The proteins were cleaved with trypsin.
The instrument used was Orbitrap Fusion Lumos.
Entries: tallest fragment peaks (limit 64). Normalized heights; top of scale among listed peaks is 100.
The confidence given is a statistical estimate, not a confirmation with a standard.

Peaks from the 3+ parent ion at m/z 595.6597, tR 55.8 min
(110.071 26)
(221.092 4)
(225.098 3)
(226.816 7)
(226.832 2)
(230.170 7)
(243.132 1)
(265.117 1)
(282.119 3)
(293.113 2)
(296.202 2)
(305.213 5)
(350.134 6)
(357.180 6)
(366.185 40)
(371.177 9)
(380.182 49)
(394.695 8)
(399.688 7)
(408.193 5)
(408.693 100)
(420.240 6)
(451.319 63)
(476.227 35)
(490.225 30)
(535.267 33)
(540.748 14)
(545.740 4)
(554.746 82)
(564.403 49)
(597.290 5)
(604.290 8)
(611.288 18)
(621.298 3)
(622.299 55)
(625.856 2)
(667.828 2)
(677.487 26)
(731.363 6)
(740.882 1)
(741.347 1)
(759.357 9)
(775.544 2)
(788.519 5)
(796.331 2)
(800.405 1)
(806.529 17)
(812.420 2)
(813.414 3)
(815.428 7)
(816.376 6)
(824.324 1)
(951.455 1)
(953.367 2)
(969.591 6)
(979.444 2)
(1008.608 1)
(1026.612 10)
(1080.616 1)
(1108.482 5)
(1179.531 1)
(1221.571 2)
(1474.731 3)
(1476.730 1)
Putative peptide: [+304.2071]-DDSHGYELIK[+304.2071] (secure)
Calculated monoisotopic mass: 1783.9602 Da
Cleavages seen: 9 of 9
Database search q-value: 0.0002
Precursor neutral mass: 1783.957 Da
Annotated peaks: 451.32 is y1, 564.40 is y2, 677.49 is y3, 806.53 is y4, 969.59 is y5, 1026.61 is y6, 625.86 is y8(2+), 420.24 is b1, 535.27 is b2, 622.30 is b3, 759.36 is b4, 380.18 is b4(2+), 816.38 is b5, 408.69 is b5(2+), 979.44 is b6, 490.23 is b6(2+), 1108.48 is b7, 554.75 is b7(2+), 1221.57 is b8, 611.29 is b8(2+), 667.83 is b9(2+), 788.52 is y4-H2O, 1008.61 is y6-H2O, 604.29 is b3-H2O, 741.35 is b4-H2O, 371.18 is b4-H2O(2+), 399.69 is b5-H2O(2+), 545.74 is b7-H2O(2+), 731.36 is a4, 221.09 is GY internal, 225.10 is SH internal, 243.13 is EL internal, 265.12 is YE-CO internal, 282.12 is SHG internal, 293.11 is YE internal, 350.13 is GYE internal, 110.07 is imm(H), 305.21 is tag ion